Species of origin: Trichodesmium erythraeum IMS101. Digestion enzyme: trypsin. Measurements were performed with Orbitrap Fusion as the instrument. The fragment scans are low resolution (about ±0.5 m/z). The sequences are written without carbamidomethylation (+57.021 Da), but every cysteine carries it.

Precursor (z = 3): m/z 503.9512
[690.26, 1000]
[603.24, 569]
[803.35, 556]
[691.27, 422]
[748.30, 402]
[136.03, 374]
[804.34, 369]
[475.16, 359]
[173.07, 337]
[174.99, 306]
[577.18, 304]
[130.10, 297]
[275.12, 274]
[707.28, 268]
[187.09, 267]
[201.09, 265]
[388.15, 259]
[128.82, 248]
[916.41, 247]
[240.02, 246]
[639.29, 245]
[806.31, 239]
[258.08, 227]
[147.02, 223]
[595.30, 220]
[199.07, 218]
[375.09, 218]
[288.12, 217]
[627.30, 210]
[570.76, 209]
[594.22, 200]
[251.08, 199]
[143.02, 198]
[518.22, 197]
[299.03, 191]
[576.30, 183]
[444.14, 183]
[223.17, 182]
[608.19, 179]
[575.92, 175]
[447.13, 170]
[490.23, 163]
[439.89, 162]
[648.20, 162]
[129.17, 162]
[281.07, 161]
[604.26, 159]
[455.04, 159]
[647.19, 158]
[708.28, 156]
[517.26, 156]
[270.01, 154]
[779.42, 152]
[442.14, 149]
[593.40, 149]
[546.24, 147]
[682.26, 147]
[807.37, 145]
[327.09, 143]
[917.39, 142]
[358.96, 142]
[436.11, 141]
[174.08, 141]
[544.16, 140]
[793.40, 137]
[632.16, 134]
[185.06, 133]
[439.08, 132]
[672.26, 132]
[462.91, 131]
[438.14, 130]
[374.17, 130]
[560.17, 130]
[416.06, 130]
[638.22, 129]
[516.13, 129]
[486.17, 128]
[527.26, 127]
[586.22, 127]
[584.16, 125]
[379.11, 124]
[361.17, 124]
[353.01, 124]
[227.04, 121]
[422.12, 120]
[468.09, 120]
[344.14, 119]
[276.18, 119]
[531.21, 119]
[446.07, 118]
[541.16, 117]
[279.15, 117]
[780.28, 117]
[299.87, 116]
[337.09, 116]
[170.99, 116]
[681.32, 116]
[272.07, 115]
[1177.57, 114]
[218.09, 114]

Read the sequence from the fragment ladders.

Taking the precursor at m/z 503.9512 with its charge of 3+, we get a neutral mass of 1508.832 Da.

The y series goes from the C-terminus, and its starting value is water plus a proton (19.018):
y1 147.02: +128.00 = K/Q
y2 218.09: +71.07 = A
y3 275.12: +57.03 = G
y4 388.15: +113.03 = L/I
y5 475.16: +87.01 = S
y6 546.24: +71.08 = A
y7 603.24: +57.00 = G
y8 690.26: +87.02 = S
y9 803.35: +113.09 = L/I
y10 916.41: +113.06 = L/I
Interval from the last y ion to the full peptide (MH+): 593.43 = an unresolved gap

b ions, from the N-terminus, starting at a proton (1.007):
b 344.14: +343.13 = an unresolved gap
b 594.22: +250.08 = possibly H + L/I, or S + Y
b 707.28: +113.06 = L/I

Reading, N- to C-terminus: (343.13 Da)(250.08 Da)LLSGASLGA(K/Q) (unresolved stretches are given as masses). L stands for leucine or isoleucine, which have the same mass.

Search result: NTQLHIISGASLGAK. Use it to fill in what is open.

Gap 343.13 -> NTQ (343.149)
Gap 250.08 -> LH (250.143)
Its calculated mass is 1508.831 Da, and the precursor gives 1508.832.

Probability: 99%
Annotated peaks:
- 147.02: y1
- 218.09: y2
- 258.08: y3-17
- 275.12: y3
- 344.14: b3
- 388.15: y4
- 475.16: y5
- 518.22: b10(2+) or y11-18(2+)
- 527.26: y11(2+)
- 546.24: y6
- 577.18: b5-17
- 594.22: b5
- 603.24: y7
- 604.26: y7+i
- 682.26: b14(2+)
- 690.26: y8
- 691.27: y8+i
- 707.28: b6
- 708.28: b6+i
- 803.35: y9
- 804.34: y9+i
- 916.41: y10
- 917.39: y10+i